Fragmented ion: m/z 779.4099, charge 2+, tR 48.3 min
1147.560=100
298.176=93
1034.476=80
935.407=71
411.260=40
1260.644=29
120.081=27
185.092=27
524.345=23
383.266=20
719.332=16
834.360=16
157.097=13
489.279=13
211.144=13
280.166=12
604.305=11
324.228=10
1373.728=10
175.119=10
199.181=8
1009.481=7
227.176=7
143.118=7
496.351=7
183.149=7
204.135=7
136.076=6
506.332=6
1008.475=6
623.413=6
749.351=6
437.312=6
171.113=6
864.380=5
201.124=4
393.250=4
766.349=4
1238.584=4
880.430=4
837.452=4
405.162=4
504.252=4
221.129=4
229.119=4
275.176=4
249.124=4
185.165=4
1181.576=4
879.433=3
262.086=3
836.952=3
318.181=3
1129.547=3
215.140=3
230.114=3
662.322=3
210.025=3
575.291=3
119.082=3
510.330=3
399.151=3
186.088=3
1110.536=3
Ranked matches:
* SPLILVTDDDNSLR [0.99]
Calculated mass: 1556.8046 Da
Precursor mass error: +0.4 ppm
Matched intensity: 80%
Bond coverage: 10 of 13
Taxon: Synechocystis sp.
Observed mass: 1556.805 Da
Fragment assignments:
- 157.097: a2
- 175.119: y1
- 183.149: PL-CO internal
- 185.092: b2
- 199.181: LI-CO internal
- 201.124: VT internal
- 211.144: PL internal
- 227.176: LI internal
- 280.166: b3-H2O
- 298.176: b3
- 324.228: PLI internal
- 383.266: a4
- 393.250: b4-H2O
- 411.260: b4
- 437.312: PLIL internal
- 489.279: y4
- 496.351: a5
- 506.332: b5-H2O
- 524.345: b5
- 604.305: y5
- 623.413: b6
- 719.332: y6
- 834.360: y7
- 935.407: y8
- 1034.476: y9
- 1129.547: y10-H2O
- 1147.560: y10
- 1260.644: y11
- 1373.728: y12

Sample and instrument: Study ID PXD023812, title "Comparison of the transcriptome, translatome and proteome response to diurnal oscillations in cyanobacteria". Sample organism: Synechocystis sp. PCC 6803 substr. GT-I. The sample: strain: PCC 6803 substrain GT-I; material: cells; medium: BG-11; setting: turbidostat photobioreactor, artificial day-night light regime, 7% CO2. Digested with trypsin. Fragmentation was carried out by HCD, with Q Exactive HF as the instrument.